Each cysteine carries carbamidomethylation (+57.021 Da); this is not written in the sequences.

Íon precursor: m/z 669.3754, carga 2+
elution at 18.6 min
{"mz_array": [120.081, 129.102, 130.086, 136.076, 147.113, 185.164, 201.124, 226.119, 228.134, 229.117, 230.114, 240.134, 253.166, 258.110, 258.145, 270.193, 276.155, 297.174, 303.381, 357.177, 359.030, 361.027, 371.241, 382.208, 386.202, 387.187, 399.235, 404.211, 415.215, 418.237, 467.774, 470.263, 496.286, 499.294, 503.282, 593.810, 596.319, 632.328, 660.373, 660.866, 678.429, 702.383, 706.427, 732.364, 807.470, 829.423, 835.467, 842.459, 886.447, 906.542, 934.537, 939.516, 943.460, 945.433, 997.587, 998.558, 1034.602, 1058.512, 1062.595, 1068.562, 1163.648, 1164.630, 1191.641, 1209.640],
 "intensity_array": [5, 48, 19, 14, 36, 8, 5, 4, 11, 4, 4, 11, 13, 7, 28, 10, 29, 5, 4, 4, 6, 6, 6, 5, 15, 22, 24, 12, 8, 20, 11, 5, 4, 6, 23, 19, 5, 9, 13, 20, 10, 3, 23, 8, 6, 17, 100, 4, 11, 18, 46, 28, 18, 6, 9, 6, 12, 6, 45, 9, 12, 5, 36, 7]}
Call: IREPPIEVQEK (99%)
PTMs: none
Formula: C59H100N16O19
Mass error: +0.9 ppm
Cleavages seen: 9 of 10
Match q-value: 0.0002
Protein: Tight junction protein ZO-1 (TJP1, A0A2B4RRX7)
Residues: 1149-1159
Protein's organism: Stylophora pistillata
Fragment annotation: y_1 147.113; y_2 276.155; y_3 404.211; y_4 503.282; y_5 632.328; y_7 842.459; y_8 939.516; y_8^2+ 470.263; y_9 1068.562; b_2 270.193; b_3 399.235; b_4 496.286; b_5^2+ 297.174; b_6 706.427; b_7 835.467; b_7^2+ 418.237; b_8 934.537; b_8^2+ 467.774; b_9 1062.595; b_10 1191.641; b_10^2+ 596.319; y_1-18 129.102; y_1-17 130.086; y_2-18 258.145; y_3-18 386.202; y_3-17 387.187; b_2-17 253.166; b_3-17 382.208; a_3 371.241; a_6 678.429; a_7 807.470; a_8 906.542; a_9 1034.602; a_10 1163.648; prec-18^2+ 660.373; prec-17^2+ 660.866; internal EV-28 201.124; internal VQ 228.134; internal EV 229.117; internal QE-28 230.114; internal QE 258.110; internal EVQ 357.177

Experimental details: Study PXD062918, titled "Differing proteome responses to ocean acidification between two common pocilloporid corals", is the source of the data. The sample originates from Stylophora pistillata. Recorded for this sample: material: whole body tissue; treatment: seawater pCO2 ~940 ppm; time: 62 days; medium: seawater at 28 C; method: Q Exactive HF, label-free. The peptides come from proteins digested with trypsin. Fragmentation = HCD.